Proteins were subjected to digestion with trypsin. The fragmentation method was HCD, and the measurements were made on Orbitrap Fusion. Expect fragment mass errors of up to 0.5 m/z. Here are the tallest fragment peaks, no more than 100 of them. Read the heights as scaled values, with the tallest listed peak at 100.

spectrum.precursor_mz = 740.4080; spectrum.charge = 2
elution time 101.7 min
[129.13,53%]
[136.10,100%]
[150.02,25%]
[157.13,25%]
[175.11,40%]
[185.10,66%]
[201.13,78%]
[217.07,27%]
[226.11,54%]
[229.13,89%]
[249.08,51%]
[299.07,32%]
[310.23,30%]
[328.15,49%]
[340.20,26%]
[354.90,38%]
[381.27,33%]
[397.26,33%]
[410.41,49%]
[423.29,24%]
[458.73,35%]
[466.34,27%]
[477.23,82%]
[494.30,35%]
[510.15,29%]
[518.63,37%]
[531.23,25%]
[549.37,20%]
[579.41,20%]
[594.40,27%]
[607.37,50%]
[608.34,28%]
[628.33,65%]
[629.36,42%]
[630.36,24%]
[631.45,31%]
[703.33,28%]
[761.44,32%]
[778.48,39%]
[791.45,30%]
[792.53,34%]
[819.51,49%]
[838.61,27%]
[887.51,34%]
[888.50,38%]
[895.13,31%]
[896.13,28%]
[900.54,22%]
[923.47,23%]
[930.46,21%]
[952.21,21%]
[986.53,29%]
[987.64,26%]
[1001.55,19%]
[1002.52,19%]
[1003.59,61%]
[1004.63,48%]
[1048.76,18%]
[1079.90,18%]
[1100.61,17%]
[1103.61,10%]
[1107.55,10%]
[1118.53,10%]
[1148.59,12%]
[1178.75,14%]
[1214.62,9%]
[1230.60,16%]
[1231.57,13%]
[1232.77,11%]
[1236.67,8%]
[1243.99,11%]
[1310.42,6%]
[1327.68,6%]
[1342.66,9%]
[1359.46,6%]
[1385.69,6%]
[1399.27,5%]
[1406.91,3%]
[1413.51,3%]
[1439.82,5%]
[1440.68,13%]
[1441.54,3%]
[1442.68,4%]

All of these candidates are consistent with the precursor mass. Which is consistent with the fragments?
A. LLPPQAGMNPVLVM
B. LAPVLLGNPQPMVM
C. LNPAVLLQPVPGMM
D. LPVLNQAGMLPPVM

B, namely LAPVLLGNPQPMVM. Matched b and y ion counts: 5 for A, 12 for B, 3 for C and 5 for D.

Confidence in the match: 99%
Interpreted peaks:
150.02,y1
157.13,a2
185.10,b2
249.08,y2
381.27,b4
466.34,a5
477.23,y4
494.30,b5
579.41,a6
607.37,b6
761.44,b8-NH3
778.48,b8
986.53,y9 or b10-NH3
1003.59,b10
1004.63,b10 isotope
1100.61,b11
1214.62,b12-NH3